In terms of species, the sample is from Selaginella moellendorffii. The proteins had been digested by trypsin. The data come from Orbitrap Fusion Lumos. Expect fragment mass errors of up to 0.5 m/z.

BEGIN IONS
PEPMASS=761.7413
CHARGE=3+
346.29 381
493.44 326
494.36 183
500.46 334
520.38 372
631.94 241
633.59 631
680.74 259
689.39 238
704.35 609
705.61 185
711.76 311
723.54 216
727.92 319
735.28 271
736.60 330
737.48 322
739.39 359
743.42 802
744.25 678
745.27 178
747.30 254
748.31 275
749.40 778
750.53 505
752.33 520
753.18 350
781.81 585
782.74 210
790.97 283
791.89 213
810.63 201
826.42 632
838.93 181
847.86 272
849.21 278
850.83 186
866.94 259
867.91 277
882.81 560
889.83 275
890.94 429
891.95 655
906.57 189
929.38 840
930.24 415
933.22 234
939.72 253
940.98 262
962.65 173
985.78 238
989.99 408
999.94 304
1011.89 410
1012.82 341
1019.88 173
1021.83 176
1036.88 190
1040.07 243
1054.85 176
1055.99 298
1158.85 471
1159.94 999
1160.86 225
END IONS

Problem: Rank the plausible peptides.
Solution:
- ITVLPGDGIGPEIMSVALDVMR (prob. 99%)

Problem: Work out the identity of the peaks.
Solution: 929.38 [y18++], 826.42 [b17++], 633.59 [y5], 704.35 [y6], 882.81 [b18++], 989.99 [b20++], 520.38 [y4], 631.94 [b13++], 985.78 [y19++], 1021.83 [y9]

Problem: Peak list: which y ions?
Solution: y4, y5, y6, y9, y18 and y19.

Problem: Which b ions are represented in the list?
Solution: b13, b17, b18 and b20.

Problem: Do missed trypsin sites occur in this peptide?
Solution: No missed cleavages.